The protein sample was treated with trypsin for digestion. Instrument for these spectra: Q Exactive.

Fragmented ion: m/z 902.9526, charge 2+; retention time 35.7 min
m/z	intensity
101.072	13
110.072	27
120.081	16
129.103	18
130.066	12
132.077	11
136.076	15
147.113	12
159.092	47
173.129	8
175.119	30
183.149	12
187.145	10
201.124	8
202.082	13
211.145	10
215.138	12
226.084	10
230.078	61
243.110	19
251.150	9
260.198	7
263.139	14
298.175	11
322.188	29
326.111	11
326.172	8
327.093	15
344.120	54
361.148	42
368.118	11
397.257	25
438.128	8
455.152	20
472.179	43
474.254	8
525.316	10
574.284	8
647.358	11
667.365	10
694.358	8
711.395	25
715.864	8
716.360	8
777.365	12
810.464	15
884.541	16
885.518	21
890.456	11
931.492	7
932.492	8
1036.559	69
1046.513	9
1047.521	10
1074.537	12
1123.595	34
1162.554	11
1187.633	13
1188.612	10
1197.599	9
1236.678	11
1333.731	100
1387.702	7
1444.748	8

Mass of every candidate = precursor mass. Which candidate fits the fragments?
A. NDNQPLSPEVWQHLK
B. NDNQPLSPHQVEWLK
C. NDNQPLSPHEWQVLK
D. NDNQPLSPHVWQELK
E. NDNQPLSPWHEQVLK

A fits best. How many b and y ions match? 14 for A, 10 for B, 10 for C, 10 for D and 10 for E.

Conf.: 99%
Ion assignments:
y1: 147.113
y2: 260.198
y3: 397.257
y4: 525.316
y5: 711.395
y6: 810.464
y8: 1036.559
y9: 1123.595
y10: 1236.678
y11: 1333.731
y11(2+): 667.365
b2: 230.078
b3: 344.120
b4: 472.179
y1-H2O: 129.103
b3-H2O: 326.111
b3-NH3: 327.093
b4-NH3: 455.152
a2: 202.082
int LS-CO: 173.129
int PL-CO: 183.149
int LS: 201.124
int PL: 211.145
int NQ: 243.110
int HL: 251.150
int PLS: 298.175
int PEV: 326.172
int PEVWQH: 777.365
Q immonium: 101.072
H immonium: 110.072
W immonium: 159.092